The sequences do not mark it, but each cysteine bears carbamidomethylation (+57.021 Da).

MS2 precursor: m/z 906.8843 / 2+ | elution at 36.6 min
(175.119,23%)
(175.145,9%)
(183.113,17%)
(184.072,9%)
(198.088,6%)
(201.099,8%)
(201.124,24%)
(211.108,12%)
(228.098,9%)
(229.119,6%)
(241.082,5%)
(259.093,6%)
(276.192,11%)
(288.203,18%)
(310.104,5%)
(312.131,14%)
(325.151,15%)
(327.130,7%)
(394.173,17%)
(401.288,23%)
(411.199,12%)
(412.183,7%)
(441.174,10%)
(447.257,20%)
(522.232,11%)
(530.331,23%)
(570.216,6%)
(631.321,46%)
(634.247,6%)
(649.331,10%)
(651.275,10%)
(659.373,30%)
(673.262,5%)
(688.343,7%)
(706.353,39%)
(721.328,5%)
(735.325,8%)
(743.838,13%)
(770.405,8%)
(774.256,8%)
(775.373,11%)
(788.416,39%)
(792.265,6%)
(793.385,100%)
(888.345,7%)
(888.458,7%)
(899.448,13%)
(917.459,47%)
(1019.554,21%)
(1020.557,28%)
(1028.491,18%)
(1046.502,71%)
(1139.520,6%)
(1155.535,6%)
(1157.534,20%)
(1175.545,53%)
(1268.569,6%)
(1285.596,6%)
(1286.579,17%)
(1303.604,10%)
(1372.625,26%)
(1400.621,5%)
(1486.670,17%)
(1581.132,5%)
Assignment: EVNS(ph)QEEEEEELLR 99%
Modifications: phosphorylation on S4
Molecular formula: C70H114N19O35P
Theoretical neutral mass: 1811.7462 Da
Precursor error: +4.3 ppm
Backbone bonds with an ion: 11 of 13
Species: Homo sapiens
Order not fixed by the main ion series: E1-V2, N3-S4
Peaks accounted for:
y1 175.119
a2 201.124
b2-H2O 211.108
b2 229.119
internal-EE-H2O 241.082
internal-EE 259.093
y2 288.203
b3-H2O 325.151
y3 401.288
b4-H3PO4 412.183
y4 530.331
y5 659.373
y12-H3PO4 2+ 743.838
y6-H2O 770.405
y6 788.416
y7-H2O 899.448
y7 917.459
y8-H2O 1028.491
y8 1046.502
y9-H2O 1157.534
y9 1175.545
y10-H2O 1285.596
y10-NH3 1286.579
y10 1303.604
y11-H3PO4 1372.625
y12-H3PO4 1486.670

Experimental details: Sampled organism(s): Homo sapiens. Conditions of this sample: strain: U2OS; material: cells; genotype: stable HA-RelA expression; treatment: etoposide; dose: 50 µM; time: 60 min; medium: DMEM with 10% FBS; extract: anti-HA RelA immunoprecipitation, TiO2 phosphopeptide enrichment. The digesting enzyme was trypsin. For these measurements the instrument was Q Exactive HF and fragmentation was done by HCD.